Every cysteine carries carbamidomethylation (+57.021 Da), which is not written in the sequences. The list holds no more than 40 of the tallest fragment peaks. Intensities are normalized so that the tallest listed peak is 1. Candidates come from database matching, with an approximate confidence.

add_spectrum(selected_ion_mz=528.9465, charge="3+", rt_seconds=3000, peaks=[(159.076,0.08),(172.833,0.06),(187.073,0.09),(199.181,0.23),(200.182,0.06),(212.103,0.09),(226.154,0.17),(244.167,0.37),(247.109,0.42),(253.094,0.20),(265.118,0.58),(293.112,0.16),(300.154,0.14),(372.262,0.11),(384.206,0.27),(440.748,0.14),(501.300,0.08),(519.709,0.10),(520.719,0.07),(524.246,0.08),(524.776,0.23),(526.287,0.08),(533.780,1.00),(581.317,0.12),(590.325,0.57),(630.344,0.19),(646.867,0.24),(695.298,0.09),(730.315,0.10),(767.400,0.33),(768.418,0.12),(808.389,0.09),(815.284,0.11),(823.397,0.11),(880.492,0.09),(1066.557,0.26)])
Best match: EYLIGEIHEEKPK
Conf.: 0.99
Chemical formula: C72H113N17O23; Matched intensity: 73%; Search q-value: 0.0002; Observed mass: 1583.818 Da
Matched peaks:
| m/z | ion |
|---|---|
| 159.076 | GE-CO internal |
| 187.073 | GE internal |
| 226.154 | y2-H2O |
| 244.167 | y2 |
| 265.118 | a2 |
| 293.112 | b2 |
| 300.154 | IGE internal |
| 372.262 | y3 |
| 384.206 | y6 2+ |
| 440.748 | y7 2+ |
| 501.300 | y4 |
| 524.246 | HEEK internal |
| 524.776 | y9-H2O 2+ |
| 533.780 | y9 2+ |
| 581.317 | y10-H2O 2+ |
| 590.325 | y10 2+ |
| 630.344 | y5 |
| 646.867 | y11 2+ |
| 767.400 | y6 |
| 880.492 | y7 |
| 1066.557 | y9 |

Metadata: Species in the dataset: Ramazzottius varieornatus and Hypsibius exemplaris. Digestion: trypsin. Fragmentation was carried out by HCD, with Orbitrap Exploris 480 as the instrument.